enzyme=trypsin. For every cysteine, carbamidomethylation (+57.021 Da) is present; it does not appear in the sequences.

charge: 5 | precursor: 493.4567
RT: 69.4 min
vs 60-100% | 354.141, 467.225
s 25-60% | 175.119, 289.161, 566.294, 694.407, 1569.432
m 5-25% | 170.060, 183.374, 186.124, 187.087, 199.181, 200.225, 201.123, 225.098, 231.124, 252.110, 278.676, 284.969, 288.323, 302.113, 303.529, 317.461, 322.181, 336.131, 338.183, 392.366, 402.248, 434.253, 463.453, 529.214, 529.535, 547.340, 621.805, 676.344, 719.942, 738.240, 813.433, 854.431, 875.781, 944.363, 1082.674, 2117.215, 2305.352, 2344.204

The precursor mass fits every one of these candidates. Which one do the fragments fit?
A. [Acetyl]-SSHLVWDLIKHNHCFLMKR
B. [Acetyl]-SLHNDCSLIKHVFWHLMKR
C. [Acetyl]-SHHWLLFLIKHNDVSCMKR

A; [Acetyl]-SSHLVWDLIKHNHCFLMKR. The b and y ion matches total 9 for A, 3 for B and 2 for C.

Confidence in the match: firm, 99%
Matched peaks:
  175.119 y1
  434.253 y3
  547.340 y4
  694.407 y5
  854.431 y6
  621.805 y9++
  354.141 b3
  467.225 b4
  566.294 b5
  336.131 b3-H2O
  225.098 int SH
  252.110 int HN
  302.113 int WD
  338.183 int SHL